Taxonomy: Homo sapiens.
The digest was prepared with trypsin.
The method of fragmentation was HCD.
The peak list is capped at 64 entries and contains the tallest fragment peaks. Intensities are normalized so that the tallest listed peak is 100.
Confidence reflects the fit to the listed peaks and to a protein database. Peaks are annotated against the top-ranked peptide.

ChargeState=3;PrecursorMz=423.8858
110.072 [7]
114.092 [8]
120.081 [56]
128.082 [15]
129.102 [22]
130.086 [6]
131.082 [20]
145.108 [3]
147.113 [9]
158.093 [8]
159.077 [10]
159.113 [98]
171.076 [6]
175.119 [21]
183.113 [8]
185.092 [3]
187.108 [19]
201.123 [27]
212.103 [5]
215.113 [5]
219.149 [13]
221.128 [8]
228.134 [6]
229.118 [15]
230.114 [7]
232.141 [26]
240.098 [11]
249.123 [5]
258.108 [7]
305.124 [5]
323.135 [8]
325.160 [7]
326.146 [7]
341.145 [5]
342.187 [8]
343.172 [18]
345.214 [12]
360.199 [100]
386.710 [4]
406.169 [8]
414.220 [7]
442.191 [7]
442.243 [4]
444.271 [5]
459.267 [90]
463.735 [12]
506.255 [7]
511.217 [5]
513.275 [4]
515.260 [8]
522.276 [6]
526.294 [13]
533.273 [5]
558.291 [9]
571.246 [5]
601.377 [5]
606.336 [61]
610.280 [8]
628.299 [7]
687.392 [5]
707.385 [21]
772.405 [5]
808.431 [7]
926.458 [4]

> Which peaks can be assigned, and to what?
F immonium: 120.081
y1-17: 158.093
a2: 159.113
y1: 175.119
b2: 187.108
y2-17: 215.113
internal-TF-28: 221.128
internal-VQ: 228.134
y2: 232.141
internal-TF: 249.123
y3-18: 342.187
y3-17: 343.172
y3: 360.199
y4-17: 442.243
y4: 459.267
y10-18^2: 533.273
y5: 606.336
y6: 707.385
y7: 808.431

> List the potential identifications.
SVSTSTTFVQGR
Probability: 0.99

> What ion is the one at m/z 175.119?
m/z: 175.119 | Ion: y1 | Description: the last residue (R), charge 1+

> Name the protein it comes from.
DnaJ homolog subfamily B member 2 (DNAJB2, P25686), residues 166 to 177.

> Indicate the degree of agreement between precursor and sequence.
The theoretical value, m/z 423.8860, yields a relative error of -0.4 ppm.